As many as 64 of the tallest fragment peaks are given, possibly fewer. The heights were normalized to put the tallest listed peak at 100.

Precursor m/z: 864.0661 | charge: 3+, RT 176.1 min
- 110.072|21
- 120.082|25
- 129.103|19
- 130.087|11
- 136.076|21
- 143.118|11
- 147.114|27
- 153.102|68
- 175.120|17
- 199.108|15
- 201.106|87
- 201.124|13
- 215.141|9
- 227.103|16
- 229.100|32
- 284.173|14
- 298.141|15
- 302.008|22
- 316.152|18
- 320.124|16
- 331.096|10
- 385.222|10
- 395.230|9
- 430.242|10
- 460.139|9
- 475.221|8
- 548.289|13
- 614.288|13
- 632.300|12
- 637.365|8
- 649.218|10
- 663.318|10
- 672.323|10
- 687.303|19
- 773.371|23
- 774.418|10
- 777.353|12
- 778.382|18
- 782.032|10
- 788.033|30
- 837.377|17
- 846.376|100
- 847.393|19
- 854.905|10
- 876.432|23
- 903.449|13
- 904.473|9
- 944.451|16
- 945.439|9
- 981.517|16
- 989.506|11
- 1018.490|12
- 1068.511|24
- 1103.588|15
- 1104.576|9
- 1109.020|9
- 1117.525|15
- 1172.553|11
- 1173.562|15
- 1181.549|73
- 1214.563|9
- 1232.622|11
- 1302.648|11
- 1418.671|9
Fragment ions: y1 +K 147.114 | y2 +H 284.173 | y3 +T 385.222 | y4 +Y 548.289 | y5 +D 663.318 | y6 +N 777.353 | y7 +V 876.432 | y8 +I 989.506 | y11 +GQQ 1302.648 | y15++ 944.451 | y17++ +TF 1068.511 | y19++ +PE 1181.549 | b2 +PM 229.100 | y1-H2O 129.103 | y1-NH3 130.087 | y19-H2O++ 1172.553 | a2 201.106 | int. PETF 475.221 | H immonium 110.072 | F immonium 120.082 | Y immonium 136.076
Interpretation: PMPETFWFHDGQQIVNDYTHK 0.99
Modified residues: none
Elemental formula: C119H164N30O34S
Calculated monoisotopic mass: 2589.1747 Da
Error: +0.7 ppm
Share of listed intensity explained: 40%
Backbone bonds with an ion: 12 of 20
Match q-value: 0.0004
Protein match: Titin (TTN, Q8WZ42)
Observed mass: 2589.176 Da
Order taken from the database: P1-M2, P3-E4, T5-F6, W7-D10, G11-Q13

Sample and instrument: The sample was sourced from Homo sapiens. Conditions of this sample: run type: pooled QC; method: Q Exactive HF-X, label-free data-dependent acquisition, unfractionated. The proteins were cleaved with trypsin. Precursor fragmentation: HCD.